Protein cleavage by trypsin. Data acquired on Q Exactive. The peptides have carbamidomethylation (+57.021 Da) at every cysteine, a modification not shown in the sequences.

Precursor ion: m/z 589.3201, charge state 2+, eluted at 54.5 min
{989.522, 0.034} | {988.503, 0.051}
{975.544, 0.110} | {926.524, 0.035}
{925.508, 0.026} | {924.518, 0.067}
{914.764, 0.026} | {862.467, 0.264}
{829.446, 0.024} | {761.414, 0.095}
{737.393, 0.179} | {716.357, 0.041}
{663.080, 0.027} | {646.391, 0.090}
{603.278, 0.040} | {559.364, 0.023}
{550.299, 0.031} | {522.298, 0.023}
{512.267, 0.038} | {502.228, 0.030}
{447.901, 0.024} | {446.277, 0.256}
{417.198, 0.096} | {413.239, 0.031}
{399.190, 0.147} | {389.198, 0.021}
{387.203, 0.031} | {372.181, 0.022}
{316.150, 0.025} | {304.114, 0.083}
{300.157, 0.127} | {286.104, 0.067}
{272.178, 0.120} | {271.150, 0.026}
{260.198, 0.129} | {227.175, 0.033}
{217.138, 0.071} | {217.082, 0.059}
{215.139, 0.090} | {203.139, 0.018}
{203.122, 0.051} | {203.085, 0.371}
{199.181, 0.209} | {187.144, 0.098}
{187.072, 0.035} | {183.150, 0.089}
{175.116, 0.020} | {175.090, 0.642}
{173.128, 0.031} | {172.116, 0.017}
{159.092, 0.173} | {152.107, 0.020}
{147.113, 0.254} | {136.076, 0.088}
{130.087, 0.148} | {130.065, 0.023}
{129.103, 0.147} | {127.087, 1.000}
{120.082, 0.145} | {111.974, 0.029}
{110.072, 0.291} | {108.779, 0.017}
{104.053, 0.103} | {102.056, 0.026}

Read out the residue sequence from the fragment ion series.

In neutral form, the 2+ precursor at m/z 589.3201 has a mass of 1176.626 Da.

y series | from C-terminus | start H2O + H+ (19.018):
y1 147.113: +128.095 = K
y2 260.198: +113.085 = L/I
y3 446.277: +186.079 = W
y4 559.364: +113.087 = L/I
y5 646.391: +87.027 = S
y6 761.414: +115.023 = D
y7 862.467: +101.053 = T
y8 975.544: +113.077 = L/I
Whole peptide (MH+) minus the last y ion: 202.09 = a gap that fits A + M, or T + T (order open)

Putting the steps together: [202.09]LTDSLWLK. This is not a full sequence. Leu and Ile weigh the same, so both are written L.

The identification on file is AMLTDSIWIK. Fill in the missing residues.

202.09: AM, 202.078 by calculation
Its calculated mass is 1176.621 Da, and the precursor gives 1176.626.

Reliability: high
Ions assigned:
ion	m/z
imm M	104.053
y1-H2O+	129.103
y1-NH3+	130.087
y1+	147.113
imm W	159.092
a2+	175.090
b2+	203.085
y2+	260.198
int(TDS-H2O)	286.104
int(TDS)	304.114
int(DSI)	316.150
int(SIW)	387.203
int(LTDS)	417.198
y3+	446.277
int(DSIW)	502.228
y4+	559.364
y5+	646.391
y6+	761.414
y7+	862.467
y8+	975.544